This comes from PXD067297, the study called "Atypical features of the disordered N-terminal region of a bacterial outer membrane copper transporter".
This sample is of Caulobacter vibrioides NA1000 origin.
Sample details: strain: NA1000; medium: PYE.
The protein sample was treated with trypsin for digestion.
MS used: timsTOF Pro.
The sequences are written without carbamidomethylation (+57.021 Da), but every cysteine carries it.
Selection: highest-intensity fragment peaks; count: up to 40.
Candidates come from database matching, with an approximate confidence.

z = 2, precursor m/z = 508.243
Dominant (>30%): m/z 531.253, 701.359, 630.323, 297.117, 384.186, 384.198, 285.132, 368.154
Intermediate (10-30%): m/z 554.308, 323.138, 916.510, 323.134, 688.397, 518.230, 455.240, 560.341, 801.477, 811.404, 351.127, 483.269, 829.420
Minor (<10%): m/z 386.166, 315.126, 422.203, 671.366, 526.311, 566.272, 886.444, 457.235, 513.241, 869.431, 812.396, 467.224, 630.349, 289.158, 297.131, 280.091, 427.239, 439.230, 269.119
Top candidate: EGQAVFHVE
Probability correct: 99%
Theoretical neutral mass: 1014.4771 Da; Share of listed intensity explained: 66%; Cleavages seen: 6 of 8; Protein: Protein-export protein SecB (secB, B8GW20); Species: Caulobacter vibrioides; Observed mass: 1014.471 Da; Cleavage: one end was not made by the enzyme
Fragment assignments: y4 (531.253) | y6 (701.359) | y5 (630.323) | b3-H2O (297.117) | y3 (384.186) | int. FH (285.132) | b4-H2O (368.154) | int. AVFH (455.240) | y7-H2O (811.404) | int. VFHV (483.269) | y7 (829.420) | b4 (386.166) | b3 (315.126) | y8 (886.444) | y4-H2O (513.241) | y7-NH3 (812.396) | b5-H2O (467.224)